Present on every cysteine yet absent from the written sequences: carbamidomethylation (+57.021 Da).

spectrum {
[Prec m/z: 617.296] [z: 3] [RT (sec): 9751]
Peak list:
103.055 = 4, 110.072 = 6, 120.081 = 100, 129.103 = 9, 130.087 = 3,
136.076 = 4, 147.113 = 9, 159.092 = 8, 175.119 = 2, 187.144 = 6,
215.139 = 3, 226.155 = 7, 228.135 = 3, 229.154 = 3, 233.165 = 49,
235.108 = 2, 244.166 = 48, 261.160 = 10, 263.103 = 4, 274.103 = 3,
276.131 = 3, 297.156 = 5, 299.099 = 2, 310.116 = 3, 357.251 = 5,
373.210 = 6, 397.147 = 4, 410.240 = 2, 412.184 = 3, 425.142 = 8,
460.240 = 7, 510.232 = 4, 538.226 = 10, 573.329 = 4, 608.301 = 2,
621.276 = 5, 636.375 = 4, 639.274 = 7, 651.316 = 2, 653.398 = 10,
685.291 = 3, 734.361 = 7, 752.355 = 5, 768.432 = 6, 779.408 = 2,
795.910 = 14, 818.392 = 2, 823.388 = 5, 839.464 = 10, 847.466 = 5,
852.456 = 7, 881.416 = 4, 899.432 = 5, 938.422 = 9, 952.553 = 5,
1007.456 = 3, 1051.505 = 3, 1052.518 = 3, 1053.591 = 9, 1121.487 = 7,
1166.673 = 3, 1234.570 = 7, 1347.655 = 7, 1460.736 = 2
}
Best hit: FDVQFPENNWISPEK
Assignment confidence: 65%
Also possible: FDVQFPENNWISEPK (confidence 25%)
The order of two neighbouring residues is in doubt.
Neutral mass: 1848.866 Da
Fragment ions under the best match: imm(F) 120.081; y1-18 129.103; y1-17 130.087; y1 147.113; imm(W) 159.092; a2 235.108; b2 263.103; y3 373.210; y4 460.240; y5 573.329; b6 734.361

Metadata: Experimental condition: organism: Gallus gallus; fraction: high-pH fraction 7. Protein cleavage by trypsin. These are HCD spectra acquired on Q Exactive.